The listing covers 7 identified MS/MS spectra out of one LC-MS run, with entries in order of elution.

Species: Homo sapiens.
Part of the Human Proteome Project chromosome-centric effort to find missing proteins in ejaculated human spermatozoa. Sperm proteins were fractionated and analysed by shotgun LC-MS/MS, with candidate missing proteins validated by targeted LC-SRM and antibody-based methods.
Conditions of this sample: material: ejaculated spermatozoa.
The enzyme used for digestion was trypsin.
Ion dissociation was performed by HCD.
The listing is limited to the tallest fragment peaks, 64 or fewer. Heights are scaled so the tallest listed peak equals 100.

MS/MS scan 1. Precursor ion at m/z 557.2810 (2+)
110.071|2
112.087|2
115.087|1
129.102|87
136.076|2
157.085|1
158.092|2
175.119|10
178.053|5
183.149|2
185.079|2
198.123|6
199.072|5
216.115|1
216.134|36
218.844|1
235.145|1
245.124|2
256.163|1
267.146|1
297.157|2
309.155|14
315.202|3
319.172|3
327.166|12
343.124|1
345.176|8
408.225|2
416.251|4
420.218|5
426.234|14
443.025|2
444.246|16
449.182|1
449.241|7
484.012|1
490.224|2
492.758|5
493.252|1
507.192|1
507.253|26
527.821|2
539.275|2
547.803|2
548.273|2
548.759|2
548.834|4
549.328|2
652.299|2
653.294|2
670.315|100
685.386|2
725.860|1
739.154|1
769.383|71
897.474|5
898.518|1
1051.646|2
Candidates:
#1 (ac)-SSKVYSTGSR (firm)
Share of listed intensity explained: 70% | Measured neutral mass: 1112.547 Da
Peak labels: y1 = 175.119, y3 = 319.172, y4 = 420.218, y5 = 507.253, y6 = 670.315, y7 = 769.383, y8 = 897.474, y8++ = 449.241, y9++ = 492.758, b3 = 345.176, b4 = 444.246, y1-NH3 = 158.092, y2-NH3 = 245.124, y5-NH3 = 490.224, y6-H2O = 652.299, y6-NH3 = 653.294, b2-H2O = 199.072, b3-H2O = 327.166, b4-H2O = 426.234, a4 = 416.251, precursor-H2O++ = 548.273, precursor-NH3++ = 548.759, internal SK-H2O = 198.123, internal SK = 216.134, internal SKV = 315.202, immonium R-NH3 = 112.087, immonium Y = 136.076

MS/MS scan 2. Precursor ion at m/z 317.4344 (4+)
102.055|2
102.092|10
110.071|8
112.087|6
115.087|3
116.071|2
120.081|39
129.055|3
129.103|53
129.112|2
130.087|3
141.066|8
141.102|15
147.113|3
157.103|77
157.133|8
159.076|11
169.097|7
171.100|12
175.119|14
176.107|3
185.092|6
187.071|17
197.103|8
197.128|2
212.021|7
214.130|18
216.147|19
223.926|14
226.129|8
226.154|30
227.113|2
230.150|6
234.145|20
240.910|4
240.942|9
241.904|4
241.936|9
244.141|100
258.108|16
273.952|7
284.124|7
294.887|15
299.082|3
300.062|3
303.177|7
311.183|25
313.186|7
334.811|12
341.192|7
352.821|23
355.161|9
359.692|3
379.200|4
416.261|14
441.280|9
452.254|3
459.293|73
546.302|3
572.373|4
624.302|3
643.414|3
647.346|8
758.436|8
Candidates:
#1 RSPPADAIPKSK (firm)
Share of listed intensity explained: 45% | Measured neutral mass: 1265.708 Da
Peak labels: y1 = 147.113, y2 = 234.145, y4 = 459.293, y4++ = 230.150, y5 = 572.373, y6 = 643.414, y7 = 758.436, b2 = 244.141, b3 = 341.192, b3++ = 171.100, b6 = 624.302, y1-H2O = 129.103, y1-NH3 = 130.087, y4-H2O = 441.280, b2-H2O = 226.129, b2-NH3 = 227.113, a1 = 129.112, a2 = 216.147, internal ADA = 258.108, internal PAD = 284.124, internal PKS = 313.186, internal PADA = 355.161, immonium R-NH3 = 112.087

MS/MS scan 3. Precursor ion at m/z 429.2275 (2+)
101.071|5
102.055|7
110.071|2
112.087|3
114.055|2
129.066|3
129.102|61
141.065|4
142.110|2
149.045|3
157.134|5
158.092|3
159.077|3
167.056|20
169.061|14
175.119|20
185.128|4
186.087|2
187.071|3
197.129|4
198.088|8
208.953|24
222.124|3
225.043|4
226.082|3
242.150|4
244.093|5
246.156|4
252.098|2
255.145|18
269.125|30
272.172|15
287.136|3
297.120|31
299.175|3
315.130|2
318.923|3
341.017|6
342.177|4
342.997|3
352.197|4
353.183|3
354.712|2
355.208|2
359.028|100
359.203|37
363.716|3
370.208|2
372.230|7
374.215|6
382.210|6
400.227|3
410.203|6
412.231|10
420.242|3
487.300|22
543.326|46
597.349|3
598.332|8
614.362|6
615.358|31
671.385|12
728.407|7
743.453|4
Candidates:
#1 EGGALASPR (firm)
Share of listed intensity explained: 39% | Measured neutral mass: 856.440 Da
Peak labels: y1 = 175.119, y2 = 272.172, y3 = 359.203, y5 = 543.326, y6 = 614.362, y7 = 671.385, y8 = 728.407, b2 = 187.071, b3 = 244.093, b4 = 315.130, y1-NH3 = 158.092, y2-NH3 = 255.145, y3-NH3 = 342.177, y4-H2O = 412.231, y6-NH3++ = 299.175, b2-H2O = 169.061, b3-H2O = 226.082, b4-H2O = 297.120, b5-H2O = 410.203, a1 = 102.055, a2 = 159.077, a4 = 287.136, internal GGA = 186.087, internal GAL = 242.150, immonium R-NH3 = 112.087

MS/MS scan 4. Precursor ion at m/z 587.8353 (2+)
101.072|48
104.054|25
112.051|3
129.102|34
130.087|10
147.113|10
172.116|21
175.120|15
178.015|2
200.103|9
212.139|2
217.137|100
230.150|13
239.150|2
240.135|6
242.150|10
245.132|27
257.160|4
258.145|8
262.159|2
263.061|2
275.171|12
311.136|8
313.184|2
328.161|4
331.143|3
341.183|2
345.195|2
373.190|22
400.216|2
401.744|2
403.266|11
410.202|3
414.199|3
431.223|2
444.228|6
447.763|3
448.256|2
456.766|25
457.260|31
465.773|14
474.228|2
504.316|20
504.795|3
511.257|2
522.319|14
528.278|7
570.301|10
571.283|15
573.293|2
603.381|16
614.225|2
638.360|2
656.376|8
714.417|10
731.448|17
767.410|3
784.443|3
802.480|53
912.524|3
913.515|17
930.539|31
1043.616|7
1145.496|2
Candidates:
#1 MLQAQVTKQK (firm)
Share of listed intensity explained: 81% | Measured neutral mass: 1173.656 Da
Peak labels: y1 = 147.113, y2 = 275.171, y3 = 403.266, y4 = 504.316, y5 = 603.381, y6 = 731.448, y7 = 802.480, y7++ = 401.744, y8 = 930.539, y8++ = 465.773, y9 = 1043.616, y9++ = 522.319, b2 = 245.132, b3 = 373.190, b4 = 444.228, y1-H2O = 129.102, y1-NH3 = 130.087, y2-H2O = 257.160, y2-NH3 = 258.145, y6-NH3 = 714.417, y8-H2O = 912.524, y8-NH3 = 913.515, y8-H2O++ = 456.766, y8-NH3++ = 457.260, a2 = 217.137, a3 = 345.195, internal QA = 200.103, internal TK-H2O = 212.139, internal TK = 230.150, internal LQ = 242.150, internal QAQ = 328.161, immonium Q = 101.072, immonium M = 104.054

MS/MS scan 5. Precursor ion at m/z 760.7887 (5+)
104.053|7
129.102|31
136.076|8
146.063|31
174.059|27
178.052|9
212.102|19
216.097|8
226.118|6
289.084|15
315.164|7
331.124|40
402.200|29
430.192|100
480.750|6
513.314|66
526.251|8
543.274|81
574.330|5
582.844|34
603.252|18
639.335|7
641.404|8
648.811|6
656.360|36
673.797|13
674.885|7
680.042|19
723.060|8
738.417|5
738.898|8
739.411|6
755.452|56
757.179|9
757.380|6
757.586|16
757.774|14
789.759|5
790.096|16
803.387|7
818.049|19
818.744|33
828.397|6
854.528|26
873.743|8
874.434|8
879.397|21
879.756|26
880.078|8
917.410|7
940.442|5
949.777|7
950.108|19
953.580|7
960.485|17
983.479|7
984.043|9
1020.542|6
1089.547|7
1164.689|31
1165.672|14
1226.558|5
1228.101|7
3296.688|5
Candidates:
#1 (ac)-MDASRPKSSESQSSLEAPRPGPNPSPNVVNKPLQR (good)
Share of listed intensity explained: 52% | Measured neutral mass: 3798.907 Da
Peak labels: y4 = 513.314, y5 = 641.404, y6 = 755.452, y7 = 854.528, y8 = 953.580, y10 = 1164.689, y10++ = 582.844, y12++ = 674.885, y18++ = 984.043, y18+++ = 656.360, y19+++ = 680.042, y20+++ = 723.060, y22+++ = 789.759, b1 = 174.059, b2 = 289.084, b5 = 603.252, b7 = 828.397, b12++ = 673.797, b17++ = 917.410, b23++ = 1226.558, b23+++ = 818.049, b25+++ = 879.397, b27+++ = 949.777, y6-NH3 = 738.417, y10-NH3++ = 574.330, a1 = 146.063, precursor-H2O^5 = 757.179, precursor-NH3^5 = 757.380, internal PN = 212.102, internal SQ = 216.097, immonium M = 104.053, precursor-NH3^5 13C = 757.586, b27+++ 13C = 950.108

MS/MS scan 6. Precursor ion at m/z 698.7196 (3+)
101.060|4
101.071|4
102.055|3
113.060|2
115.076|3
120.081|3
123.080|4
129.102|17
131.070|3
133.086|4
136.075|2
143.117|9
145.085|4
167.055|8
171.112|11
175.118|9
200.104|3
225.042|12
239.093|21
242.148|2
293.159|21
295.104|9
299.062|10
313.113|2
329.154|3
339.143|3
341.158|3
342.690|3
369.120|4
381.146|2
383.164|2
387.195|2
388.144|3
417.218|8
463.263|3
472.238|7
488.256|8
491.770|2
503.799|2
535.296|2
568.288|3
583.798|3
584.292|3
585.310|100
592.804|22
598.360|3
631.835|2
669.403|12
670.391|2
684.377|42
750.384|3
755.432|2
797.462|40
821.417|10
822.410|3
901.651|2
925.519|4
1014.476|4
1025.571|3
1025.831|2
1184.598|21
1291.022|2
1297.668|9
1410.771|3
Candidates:
#1 VAASRLAQQGSDLIVPAGGQR (firm)
Share of listed intensity explained: 67% | Measured neutral mass: 2093.137 Da
Peak labels: y1 = 175.118, y4 = 417.218, y5 = 488.256, y6 = 585.310, y6++ = 293.159, y7 = 684.377, y7++ = 342.690, y10 = 1025.571, b2 = 171.112, b3 = 242.148, b6 = 598.360, b7 = 669.403, b8 = 797.462, b9 = 925.519, b9++ = 463.263, b10++ = 491.770, b11++ = 535.296, b12 = 1184.598, b12++ = 592.804, b13 = 1297.668, b14 = 1410.771, y6-NH3 = 568.288, b12-H2O++ = 583.798, b12-NH3++ = 584.292, a2 = 143.117, internal AQ = 200.104, internal QGSD = 388.144, immonium Q = 101.071

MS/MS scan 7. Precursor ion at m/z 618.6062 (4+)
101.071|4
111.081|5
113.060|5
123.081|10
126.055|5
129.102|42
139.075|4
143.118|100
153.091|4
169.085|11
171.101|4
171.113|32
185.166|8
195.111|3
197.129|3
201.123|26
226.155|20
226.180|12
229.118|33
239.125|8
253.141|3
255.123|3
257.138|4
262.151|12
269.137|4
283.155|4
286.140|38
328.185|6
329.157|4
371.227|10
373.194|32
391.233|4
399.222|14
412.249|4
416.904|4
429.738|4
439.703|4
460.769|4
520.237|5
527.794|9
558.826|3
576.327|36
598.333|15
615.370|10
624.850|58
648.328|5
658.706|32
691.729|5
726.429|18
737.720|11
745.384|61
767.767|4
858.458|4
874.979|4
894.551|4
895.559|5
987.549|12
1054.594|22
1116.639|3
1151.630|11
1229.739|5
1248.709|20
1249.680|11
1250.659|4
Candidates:
#1 AVDIVPKSVWKPPPVIPKEESR (firm)
Share of listed intensity explained: 76% | Measured neutral mass: 2470.396 Da
Peak labels: y2 = 262.151, y4 = 520.237, y5 = 648.328, y6 = 745.384, y6++ = 373.194, y7 = 858.458, y7++ = 429.738, y9 = 1054.594, y9++ = 527.794, y10 = 1151.630, y10++ = 576.327, y11 = 1248.709, y11++ = 624.850, y11+++ = 416.904, y15++ = 874.979, y17++ = 987.549, y17+++ = 658.706, y18+++ = 691.729, y20+++ = 767.767, b2 = 171.113, b3 = 286.140, b4 = 399.222, a2 = 143.118, a4 = 371.227, internal PP = 195.111, internal VP = 197.129, internal DI-CO = 201.123, internal PK = 226.155, internal DI = 229.118, internal VDI = 328.185, internal PPPV = 391.233, internal PKSVW = 598.333, internal PKSVWK = 726.429